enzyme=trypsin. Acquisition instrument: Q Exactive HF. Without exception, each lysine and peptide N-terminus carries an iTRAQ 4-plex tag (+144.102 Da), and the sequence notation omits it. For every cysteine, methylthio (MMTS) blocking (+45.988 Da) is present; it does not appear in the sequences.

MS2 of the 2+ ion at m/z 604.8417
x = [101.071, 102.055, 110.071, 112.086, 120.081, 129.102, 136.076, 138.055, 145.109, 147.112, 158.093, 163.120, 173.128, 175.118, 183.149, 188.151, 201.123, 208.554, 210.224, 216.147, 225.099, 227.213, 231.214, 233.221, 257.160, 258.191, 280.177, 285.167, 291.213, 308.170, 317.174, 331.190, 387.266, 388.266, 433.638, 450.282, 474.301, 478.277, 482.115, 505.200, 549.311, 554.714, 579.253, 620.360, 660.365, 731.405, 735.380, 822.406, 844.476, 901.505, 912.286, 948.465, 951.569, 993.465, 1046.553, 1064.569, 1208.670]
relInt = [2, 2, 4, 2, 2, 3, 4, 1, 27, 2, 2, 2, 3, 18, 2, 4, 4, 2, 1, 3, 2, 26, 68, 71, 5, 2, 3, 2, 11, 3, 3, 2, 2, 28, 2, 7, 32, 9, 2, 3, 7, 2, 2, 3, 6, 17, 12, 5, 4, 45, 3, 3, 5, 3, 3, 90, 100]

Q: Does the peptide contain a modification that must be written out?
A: No.

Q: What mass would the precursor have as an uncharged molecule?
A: Result 1207.669 Da; calc: (m/z − 1.00728) × 2.

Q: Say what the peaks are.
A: 175.118 is y1 +R, 387.266 is y3 +LV, 474.301 is y4 +S, 660.365 is y6 +AD, 731.405 is y7 +A, 844.476 is y8 +L, 901.505 is y9 +G, 308.170 is b1 +Y, 478.277 is b3 +GL, 549.311 is b4 +A, 735.380 is b6 +AD, 822.406 is b7 +S, 158.093 is y1-NH3, 257.160 is y2-NH3, 280.177 is a1, 450.282 is a3, 1208.670 is p, 112.086 is immonium R-NH3, 136.076 is immonium Y, 145.109 is tag ion

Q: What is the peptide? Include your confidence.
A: YGLAADSLVR, very high

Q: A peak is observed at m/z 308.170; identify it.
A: m/z 308.170 represents b1, namely the first residue (Y), charge 1+.